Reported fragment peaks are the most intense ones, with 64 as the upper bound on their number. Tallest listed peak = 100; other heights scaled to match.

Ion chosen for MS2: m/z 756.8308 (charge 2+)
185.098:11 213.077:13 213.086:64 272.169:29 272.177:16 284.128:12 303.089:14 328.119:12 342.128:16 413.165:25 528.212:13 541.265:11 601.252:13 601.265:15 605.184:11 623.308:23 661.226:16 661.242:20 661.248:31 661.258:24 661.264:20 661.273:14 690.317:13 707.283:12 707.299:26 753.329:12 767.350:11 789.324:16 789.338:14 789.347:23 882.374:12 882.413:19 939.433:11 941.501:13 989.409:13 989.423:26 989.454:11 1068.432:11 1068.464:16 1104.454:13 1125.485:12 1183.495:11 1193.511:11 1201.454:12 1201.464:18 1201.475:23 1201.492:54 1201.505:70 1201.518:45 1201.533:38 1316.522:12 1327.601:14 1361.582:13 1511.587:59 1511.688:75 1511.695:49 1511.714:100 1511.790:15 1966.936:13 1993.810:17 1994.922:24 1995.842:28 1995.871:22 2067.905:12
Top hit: VPDPDAEKPEDWD, confident, 99%
PTMs: none | Chemical formula: C66H93N15O26 | Matched intensity: 18% | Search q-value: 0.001 | Protein match: Calnexin (CANX, P27824) | Position in protein: 331-343 | Residues the ladder does not order: A6-E7, P9-D11
Identified fragments: y10 (1201.505), y5 (661.248), y8 (989.423), y12++ (707.299), y6 (789.338), y9 (1104.454), y10++ (601.252), b12-H2O (1361.582), b12++ (690.317), y11 (1316.522), b11 (1193.511), y10-H2O (1183.495)

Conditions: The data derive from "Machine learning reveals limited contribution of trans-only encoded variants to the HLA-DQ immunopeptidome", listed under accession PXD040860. Origin (species): Homo sapiens. Sample conditions: run type: fraction series; strain: IHW09023; material: HLA-homozygous B lymphoblastoid cells; medium: RPMI with 15% fetal bovine serum and sodium pyruvate; extract: HLA-DQ-bound peptides (SPVL3 antibody affinity eluate); fraction: RP-HPLC fraction 19. Note that the peptides were measured with no protease digestion. For these measurements the instrument was TripleTOF 5600.